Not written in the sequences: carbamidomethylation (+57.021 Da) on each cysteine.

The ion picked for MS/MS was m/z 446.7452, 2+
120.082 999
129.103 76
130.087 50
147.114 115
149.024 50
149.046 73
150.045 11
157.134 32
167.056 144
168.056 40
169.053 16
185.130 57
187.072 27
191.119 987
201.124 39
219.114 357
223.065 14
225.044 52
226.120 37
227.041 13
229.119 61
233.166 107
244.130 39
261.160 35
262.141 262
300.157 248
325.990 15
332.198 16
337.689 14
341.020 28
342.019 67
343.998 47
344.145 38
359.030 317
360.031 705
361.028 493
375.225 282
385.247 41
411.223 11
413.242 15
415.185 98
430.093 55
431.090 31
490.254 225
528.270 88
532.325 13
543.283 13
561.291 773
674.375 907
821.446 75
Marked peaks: 120.082 (imm. F), 129.103 (y1-H2O), 130.087 (y1-NH3), 147.114 (y1), 157.134 (int IA-CO), 185.130 (int IA), 187.072 (int AD), 191.119 (a2), 201.124 (int DL-CO), 219.114 (b2), 229.119 (int DL), 233.166 (int FI-CO), 244.130 (y2-H2O), 261.160 (int FI), 262.141 (y2), 300.157 (int IAD), 332.198 (b3), 337.689 (y6++), 344.145 (int DLD), 375.225 (y3), 411.223 (y7++), 413.242 (int IADL), 415.185 (int ADLD), 490.254 (y4), 543.283 (y5-H2O), 561.291 (y5), 674.375 (y6), 821.446 (y7)
Proposed peptides:
- AFIADLDK	0.99
Modified residues: none
Molecular formula: C41H65N9O13
Protein: Regulator of cell cycle RGCC (RGCC, Q9H4X1)
Position in protein: 125-132
Taxon: Homo sapiens
Order not shown by the fragments: none

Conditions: Sample origin: Homo sapiens. Fragmentation method: HCD.